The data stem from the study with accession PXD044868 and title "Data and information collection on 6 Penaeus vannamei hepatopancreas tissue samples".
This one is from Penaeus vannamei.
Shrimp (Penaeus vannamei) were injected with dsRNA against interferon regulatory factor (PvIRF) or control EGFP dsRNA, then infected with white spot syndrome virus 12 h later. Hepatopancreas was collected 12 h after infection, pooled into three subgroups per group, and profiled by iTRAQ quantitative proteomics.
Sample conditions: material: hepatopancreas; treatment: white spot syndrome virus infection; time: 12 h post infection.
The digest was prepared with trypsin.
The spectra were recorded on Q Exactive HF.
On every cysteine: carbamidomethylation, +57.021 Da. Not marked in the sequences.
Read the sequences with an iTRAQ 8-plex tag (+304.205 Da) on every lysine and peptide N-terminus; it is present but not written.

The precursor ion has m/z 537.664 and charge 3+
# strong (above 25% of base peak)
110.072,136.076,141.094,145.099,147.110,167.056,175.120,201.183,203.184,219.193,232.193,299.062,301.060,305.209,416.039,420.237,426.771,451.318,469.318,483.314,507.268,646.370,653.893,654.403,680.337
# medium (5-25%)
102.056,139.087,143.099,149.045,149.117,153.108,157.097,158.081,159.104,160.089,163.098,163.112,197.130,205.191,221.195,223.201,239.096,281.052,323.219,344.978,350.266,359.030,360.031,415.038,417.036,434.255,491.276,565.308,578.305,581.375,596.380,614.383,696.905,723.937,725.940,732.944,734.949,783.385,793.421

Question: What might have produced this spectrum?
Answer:
* DKIPVFQR | probable, 95%

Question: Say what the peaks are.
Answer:
- 175.120: y1
- 305.209: cleaved tag
- 420.237: b1
- 426.771: b2++
- 483.314: b3++
- 581.375: b5++
- 596.380: y7++
- 646.370: y5

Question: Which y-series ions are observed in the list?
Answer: y1, y5 and y7.

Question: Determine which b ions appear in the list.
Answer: b1, b2, b3 and b5.

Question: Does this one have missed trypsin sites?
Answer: 1 missed: after K2.

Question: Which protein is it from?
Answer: Glucosidase II subunit alpha (C7M84_001073, A0A3R7PRD0), residues 771 to 778.